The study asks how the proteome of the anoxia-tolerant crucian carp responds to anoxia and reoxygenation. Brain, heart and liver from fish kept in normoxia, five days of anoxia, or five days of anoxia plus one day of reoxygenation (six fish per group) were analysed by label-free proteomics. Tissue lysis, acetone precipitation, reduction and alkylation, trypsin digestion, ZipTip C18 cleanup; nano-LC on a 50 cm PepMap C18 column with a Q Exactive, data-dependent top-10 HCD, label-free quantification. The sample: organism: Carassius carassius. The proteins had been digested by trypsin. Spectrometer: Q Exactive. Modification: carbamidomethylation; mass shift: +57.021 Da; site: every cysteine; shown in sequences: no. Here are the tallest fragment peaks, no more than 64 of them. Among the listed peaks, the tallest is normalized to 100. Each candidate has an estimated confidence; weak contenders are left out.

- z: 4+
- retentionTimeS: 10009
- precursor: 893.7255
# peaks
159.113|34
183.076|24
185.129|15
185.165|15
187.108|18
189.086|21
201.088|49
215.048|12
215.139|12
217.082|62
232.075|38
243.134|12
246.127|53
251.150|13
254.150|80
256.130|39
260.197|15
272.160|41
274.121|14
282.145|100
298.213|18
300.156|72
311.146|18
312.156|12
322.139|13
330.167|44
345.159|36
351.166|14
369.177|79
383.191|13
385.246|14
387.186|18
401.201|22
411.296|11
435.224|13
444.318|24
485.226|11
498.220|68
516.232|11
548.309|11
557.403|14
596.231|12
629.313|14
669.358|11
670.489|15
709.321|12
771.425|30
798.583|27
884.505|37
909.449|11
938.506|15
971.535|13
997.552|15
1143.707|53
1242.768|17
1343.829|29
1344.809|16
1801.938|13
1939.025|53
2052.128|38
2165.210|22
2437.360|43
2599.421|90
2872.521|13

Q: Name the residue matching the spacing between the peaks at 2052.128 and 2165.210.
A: The distance between the peaks is 113.082, which fits the residue mass of leucine or isoleucine (L/I), 113.084.

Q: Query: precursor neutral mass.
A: M = (m/z − 1.00728) × 4 = 3570.873 Da.

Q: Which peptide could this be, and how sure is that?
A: (+42.01)-ASVSELACIYSALILHDDEVTVTEDKLLALIK
Certainty: confident, 99%
Alternative assignments: none close

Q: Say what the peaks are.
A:
282.145	b3-H2O
2599.421	y23
369.177	b4-H2O
300.156	b3
498.220	b5-H2O
217.082	internal-SE
1143.707	y10
1939.025	y17
246.127	internal-CI-CO
201.088	b2
330.167	internal-SEL
272.160	a3
2052.128	y18
232.075	internal-AC
345.159	internal-LAC
159.113	internal-SV-CO
1343.829	y12
798.583	y7
444.318	y4
183.076	b2-H2O
2165.210	y19
401.201	internal-SELA
189.086	internal-SE-CO
187.108	internal-SV
298.213	internal-ALI
387.186	b4
1242.768	y11
185.129	internal-LA
260.197	y2
670.489	y6
629.313	b6
274.121	internal-CI
385.246	internal-SALI
557.403	y5
435.224	internal-IYSA
251.150	internal-LH
2872.521	y25
322.139	internal-YSA
243.134	internal-EL
312.156	internal-SEL-H2O
215.139	internal-EL-CO
516.232	b5
411.296	internal-ALIL

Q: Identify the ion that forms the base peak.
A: At m/z 282.145: b3-H2O, corresponding to the first 3 residues (ASV), charge 1+ after loss of water.

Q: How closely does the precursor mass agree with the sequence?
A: The calculated m/z equals 893.7258; accordingly, the error equals -0.4 ppm.